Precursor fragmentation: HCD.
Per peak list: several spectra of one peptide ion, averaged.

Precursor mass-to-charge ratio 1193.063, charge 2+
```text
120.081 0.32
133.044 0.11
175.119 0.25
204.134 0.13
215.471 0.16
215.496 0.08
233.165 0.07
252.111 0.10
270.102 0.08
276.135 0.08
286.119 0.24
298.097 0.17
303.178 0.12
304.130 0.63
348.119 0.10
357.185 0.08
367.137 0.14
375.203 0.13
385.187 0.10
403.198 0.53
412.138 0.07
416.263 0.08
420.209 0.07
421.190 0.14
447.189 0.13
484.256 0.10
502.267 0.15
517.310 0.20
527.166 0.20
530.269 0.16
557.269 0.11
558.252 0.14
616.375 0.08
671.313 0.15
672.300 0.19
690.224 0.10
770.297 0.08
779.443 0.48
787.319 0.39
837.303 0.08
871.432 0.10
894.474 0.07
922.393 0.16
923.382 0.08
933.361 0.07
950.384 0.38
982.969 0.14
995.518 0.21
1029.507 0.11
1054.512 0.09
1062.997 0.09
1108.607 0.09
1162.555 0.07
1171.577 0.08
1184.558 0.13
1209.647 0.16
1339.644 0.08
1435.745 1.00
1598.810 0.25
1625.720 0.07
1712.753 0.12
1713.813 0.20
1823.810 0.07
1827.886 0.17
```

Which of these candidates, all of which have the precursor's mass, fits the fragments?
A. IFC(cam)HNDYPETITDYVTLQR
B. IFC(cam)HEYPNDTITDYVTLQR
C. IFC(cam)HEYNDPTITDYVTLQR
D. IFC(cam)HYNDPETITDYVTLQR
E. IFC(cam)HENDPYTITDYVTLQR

IFC(cam)HNDYPETITDYVTLQR, labeled A. Count of matched b and y ions: 21 for A, 15 for B, 15 for C, 17 for D and 15 for E.

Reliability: secure, 99%
Identified fragments: imm(F) = 120.081; imm(C(cam)) = 133.044; y1 = 175.119; a2 = 233.165; HN internal = 252.111; C(cam)H-CO internal = 270.102; C(cam)H internal = 298.097; y2 = 303.178; HND internal = 367.137; C(cam)HN internal = 412.138; y3 = 416.263; b3 = 421.190; y4 = 517.310; C(cam)HND internal = 527.166; b4 = 558.252; y5 = 616.375; b5 = 672.300; b6-NH3 = 770.297; y6 = 779.443; b6 = 787.319; y7 = 894.474; a7 = 922.393; a7 isotope = 923.382; b7-NH3 = 933.361; b7 = 950.384; y16++ = 982.969; y8 = 995.518; y17++ = 1062.997; y9 = 1108.607; precursor-NH3++ = 1184.558; y10 = 1209.647; y12 = 1435.745; y13 = 1598.810; y14 = 1713.813; y15 = 1827.886